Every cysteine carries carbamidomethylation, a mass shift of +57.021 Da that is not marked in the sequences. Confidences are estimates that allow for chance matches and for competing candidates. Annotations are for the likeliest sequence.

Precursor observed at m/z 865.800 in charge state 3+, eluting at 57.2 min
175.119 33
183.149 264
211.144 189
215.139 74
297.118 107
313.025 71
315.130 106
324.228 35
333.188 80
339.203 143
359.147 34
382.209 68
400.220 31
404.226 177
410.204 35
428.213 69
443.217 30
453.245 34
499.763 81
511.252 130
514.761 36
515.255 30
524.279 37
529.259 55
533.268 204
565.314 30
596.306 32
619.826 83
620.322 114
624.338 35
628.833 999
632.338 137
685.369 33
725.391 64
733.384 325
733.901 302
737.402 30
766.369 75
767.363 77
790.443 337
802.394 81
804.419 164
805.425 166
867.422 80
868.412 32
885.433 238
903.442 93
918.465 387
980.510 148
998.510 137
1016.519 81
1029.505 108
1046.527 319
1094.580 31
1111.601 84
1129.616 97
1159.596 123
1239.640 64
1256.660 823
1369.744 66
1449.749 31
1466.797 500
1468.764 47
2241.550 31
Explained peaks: 175.119 (y1 +R), 333.188 (y3 +GT), 404.226 (y4 +A), 533.268 (y5 +E), 632.338 (y6 +V), 733.384 (y7 +T), 804.419 (y8 +A), 918.465 (y9 +N), 1046.527 (y10 +Q), 1159.596 (y11 +L), 1256.660 (y12 +P), 628.833 (y12(2+)), 1369.744 (y13 +L), 685.369 (y13(2+)), 1466.797 (y14 +P), 733.901 (y14(2+)), 790.443 (y15(2+) +L), 315.130 (b3 +EAN), 428.213 (b4 +L), 529.259 (b5 +T), 802.394 (b8 +SSV), 903.442 (b9 +T), 1016.519 (b10 +I), 1129.616 (b11 +L), 515.255 (y5-H2O), 1029.505 (y10-NH3), 514.761 (y10-H2O(2+)), 1239.640 (y12-NH3), 619.826 (y12-H2O(2+)), 620.322 (y12-NH3(2+)), 725.391 (y14-NH3(2+)), 297.118 (b3-H2O), 410.204 (b4-H2O), 511.252 (b5-H2O), 885.433 (b9-H2O), 998.510 (b10-H2O), 1111.601 (b11-H2O), 400.220 (a4), 183.149 (LP-CO internal), 211.144 (LP internal), 215.139 (LT internal), 324.228 (ILP internal), 339.203 (PLQ internal), 453.245 (PLQN internal), 524.279 (PLQNA internal), 805.425 (y8 13C)
Putative peptide: EANLTSSVTILPLPLQNATVEAGTR
Assignment confidence: 0.90
Chemical formula: C112H191N31O39
Backbone bonds with an ion: 19 of 24
From protein: Azurocidin (AZU1, P20160)
Residues: 124-148
Protein's organism: Homo sapiens
Precursor neutral mass: 2594.378 Da

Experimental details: Sample from Homo sapiens. Protease: trypsin. Fragmentation mode: HCD.